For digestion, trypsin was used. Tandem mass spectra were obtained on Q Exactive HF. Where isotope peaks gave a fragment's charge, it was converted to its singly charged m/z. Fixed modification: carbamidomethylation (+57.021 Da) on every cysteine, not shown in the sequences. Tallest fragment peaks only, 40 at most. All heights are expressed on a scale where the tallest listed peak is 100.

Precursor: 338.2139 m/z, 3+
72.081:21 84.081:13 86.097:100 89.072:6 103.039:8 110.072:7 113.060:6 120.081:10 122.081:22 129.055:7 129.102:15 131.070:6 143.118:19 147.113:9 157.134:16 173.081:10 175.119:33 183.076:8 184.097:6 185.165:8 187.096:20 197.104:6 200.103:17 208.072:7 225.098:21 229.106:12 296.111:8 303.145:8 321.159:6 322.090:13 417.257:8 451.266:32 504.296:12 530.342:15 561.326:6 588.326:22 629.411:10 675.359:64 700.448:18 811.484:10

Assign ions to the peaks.
175.119 y1+, 417.257 y3+, 530.342 y4+, 629.411 y5+, 700.448 y6+, 811.484 y7-NH3+, 157.134 a2+, 72.081 Imm-V, 84.081 Imm-K-NH3, 86.097 Imm-L/I

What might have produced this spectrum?
IAQAVLNKR
Confidence in the match: high